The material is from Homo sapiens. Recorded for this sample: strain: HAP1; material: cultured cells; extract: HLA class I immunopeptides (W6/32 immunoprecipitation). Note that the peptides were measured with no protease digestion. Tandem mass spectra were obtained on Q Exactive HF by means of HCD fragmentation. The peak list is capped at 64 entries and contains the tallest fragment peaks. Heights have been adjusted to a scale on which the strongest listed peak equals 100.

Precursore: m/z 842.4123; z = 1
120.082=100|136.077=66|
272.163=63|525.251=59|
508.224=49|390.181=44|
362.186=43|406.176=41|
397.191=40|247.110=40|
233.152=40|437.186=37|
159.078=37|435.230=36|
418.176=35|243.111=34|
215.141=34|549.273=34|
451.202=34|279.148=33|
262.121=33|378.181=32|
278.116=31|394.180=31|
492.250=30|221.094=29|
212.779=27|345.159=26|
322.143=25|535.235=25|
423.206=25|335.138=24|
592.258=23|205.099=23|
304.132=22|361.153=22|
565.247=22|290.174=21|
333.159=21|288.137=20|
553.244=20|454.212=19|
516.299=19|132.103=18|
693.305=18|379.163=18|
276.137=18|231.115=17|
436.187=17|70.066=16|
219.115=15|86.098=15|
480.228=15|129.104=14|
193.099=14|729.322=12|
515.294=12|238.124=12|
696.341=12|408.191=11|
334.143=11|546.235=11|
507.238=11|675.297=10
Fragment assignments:
| m/z | ion |
|---|---|
| 132.103 | y1 |
| 233.152 | y2 |
| 290.174 | y3 |
| 276.137 | b3 |
| 333.159 | b4 |
| 390.181 | b5 |
| 553.244 | b6 |
| 215.141 | y2-H2O |
| 272.163 | y3-H2O |
| 435.230 | y4-H2O |
| 492.250 | y5-H2O |
| 549.273 | y6-H2O |
| 696.341 | y7-H2O |
| 535.235 | b6-H2O |
| 592.258 | b7-H2O |
| 693.305 | b8-H2O |
| 362.186 | a5 |
| 525.251 | a6 |
| 262.121 | internal FGG |
| 278.116 | internal GGY |
| 304.132 | internal YGT-H2O |
| 322.143 | internal YGT |
| 335.138 | internal GGYG |
| 379.163 | internal GYGT |
| 86.098 | immonium L/I |
| 120.082 | immonium F |
| 136.077 | immonium Y |
Leading candidate: GAFGGYGTL
Match confidence: 0.99
Alternative assignments: n/a
PTMs: none | Chemical formula: C39H55N9O12 | Bond coverage: 6 of 8 | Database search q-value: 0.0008 | Protein: Melanoma-associated antigen D4 (MAGED4, Q96JG8) | Protein positions: 40-48 | Protein's organism: Homo sapiens | Order not fixed by the main ion series: G1-F3